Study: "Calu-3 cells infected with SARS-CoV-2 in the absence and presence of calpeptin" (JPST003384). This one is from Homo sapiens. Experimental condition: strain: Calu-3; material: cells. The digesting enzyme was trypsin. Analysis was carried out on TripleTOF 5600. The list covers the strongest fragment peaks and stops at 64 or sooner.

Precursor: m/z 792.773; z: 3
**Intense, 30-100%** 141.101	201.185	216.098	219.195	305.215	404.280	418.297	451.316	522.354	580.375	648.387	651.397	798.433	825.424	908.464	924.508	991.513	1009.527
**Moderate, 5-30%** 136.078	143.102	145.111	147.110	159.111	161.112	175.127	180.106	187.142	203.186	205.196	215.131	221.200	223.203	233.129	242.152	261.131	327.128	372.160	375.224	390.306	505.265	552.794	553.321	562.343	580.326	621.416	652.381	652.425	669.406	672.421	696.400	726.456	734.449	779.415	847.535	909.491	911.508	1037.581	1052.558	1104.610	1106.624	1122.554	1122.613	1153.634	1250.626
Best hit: [+304.2054]-VYEEVLSVTPNDGFAK[+304.2054]
Est. probability: 99%
PTMs: an iTRAQ 8-plex tag on the N-terminus and an iTRAQ 8-plex tag on K16; Bond coverage: 10 of 15; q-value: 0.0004; From protein: Aspartyl/asparaginyl beta-hydroxylase (ASPH, Q12797); Precursor neutral mass: 2375.297 Da
Ions assigned: 451.316 y1; 522.354 y2; 726.456 y4; 1052.558 y7; 1153.634 y8; 404.280 b1; 696.400 b3; 825.424 b4; 924.508 b5; 1037.581 b6; 1106.624 b7-18; 327.128 internal PND; 136.078 imm. Y